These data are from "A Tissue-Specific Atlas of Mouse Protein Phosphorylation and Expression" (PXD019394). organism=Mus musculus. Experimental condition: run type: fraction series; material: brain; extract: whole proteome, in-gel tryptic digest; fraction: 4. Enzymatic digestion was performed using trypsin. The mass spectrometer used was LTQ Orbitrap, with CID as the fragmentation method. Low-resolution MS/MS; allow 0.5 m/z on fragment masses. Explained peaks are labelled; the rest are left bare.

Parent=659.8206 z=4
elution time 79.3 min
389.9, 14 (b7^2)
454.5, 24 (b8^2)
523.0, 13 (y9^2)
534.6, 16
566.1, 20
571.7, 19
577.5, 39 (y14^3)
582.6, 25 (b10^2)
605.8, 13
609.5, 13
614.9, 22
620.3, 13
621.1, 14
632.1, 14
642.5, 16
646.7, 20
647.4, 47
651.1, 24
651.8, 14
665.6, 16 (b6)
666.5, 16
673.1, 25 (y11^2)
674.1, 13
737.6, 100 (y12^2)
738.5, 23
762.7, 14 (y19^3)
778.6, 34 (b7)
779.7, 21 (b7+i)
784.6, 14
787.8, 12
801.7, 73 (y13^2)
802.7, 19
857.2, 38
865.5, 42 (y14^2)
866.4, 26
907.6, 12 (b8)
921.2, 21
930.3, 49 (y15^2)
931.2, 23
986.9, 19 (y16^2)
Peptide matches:
* HDVITVLEQQENWWFGEVHGGR [good]
Modifications: none
Formula: C119H170N34O35
Theoretical neutral mass: 2635.2568 Da
Error: -1.3 ppm
Share of listed intensity explained: 53%
Backbone bonds with an ion: 8 of 21
Observed mass: 2635.253 Da
Order not shown by the fragments: H1-V3, I4-V6, N12-W13, W14-R22